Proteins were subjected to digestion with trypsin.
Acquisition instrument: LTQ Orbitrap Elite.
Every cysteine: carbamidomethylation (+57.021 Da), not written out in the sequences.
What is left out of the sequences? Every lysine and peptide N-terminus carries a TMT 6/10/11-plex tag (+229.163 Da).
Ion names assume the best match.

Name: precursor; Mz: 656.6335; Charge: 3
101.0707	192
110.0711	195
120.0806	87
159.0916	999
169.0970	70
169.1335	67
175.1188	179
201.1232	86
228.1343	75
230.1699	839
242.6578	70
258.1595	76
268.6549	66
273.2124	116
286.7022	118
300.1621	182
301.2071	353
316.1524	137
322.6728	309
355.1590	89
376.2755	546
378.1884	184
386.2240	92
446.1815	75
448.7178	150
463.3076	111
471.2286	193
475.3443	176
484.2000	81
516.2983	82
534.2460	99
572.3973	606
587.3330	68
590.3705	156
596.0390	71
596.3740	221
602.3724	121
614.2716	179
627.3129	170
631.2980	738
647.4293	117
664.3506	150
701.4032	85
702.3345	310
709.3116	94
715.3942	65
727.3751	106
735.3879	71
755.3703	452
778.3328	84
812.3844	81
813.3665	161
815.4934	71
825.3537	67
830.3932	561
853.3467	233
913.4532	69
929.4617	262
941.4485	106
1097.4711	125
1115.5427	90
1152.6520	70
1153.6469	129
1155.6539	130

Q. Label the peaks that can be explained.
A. y1 +R 175.1188, y4 +ACQ 534.2460, y5 +P 631.2980, y5 2+ 316.1524, y6 +A 702.3345, y7 +Q 830.3932, y8 +V 929.4617, y9 +W 1115.5427, b1 +A 301.2071, b5 853.3467, y3-NH3 446.1815, y5-NH3 614.2716, y7-NH3 813.3665, b4-H3PO4 627.3129, b5-H3PO4 755.3703, b6-H3PO4 941.4485, a1 273.2124, a5 825.3537, AP internal 169.0970, VQ internal 228.1343, immonium Q 101.0707, immonium W 159.0916, whole tag 230.1699

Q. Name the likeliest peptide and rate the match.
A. APS[Phospho]CQWVQAPACQR (prob. 99%)

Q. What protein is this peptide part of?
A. Somatostatin receptor type 3 (Sstr3, P30936), residues 243 to 256.

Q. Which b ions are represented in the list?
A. b1 and b5.

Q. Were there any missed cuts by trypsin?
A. No missed sites.

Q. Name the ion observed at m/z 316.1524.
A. At m/z 316.1524 the ion is y5 2+, which denotes the last 5 residues (PACQR), charge 2+.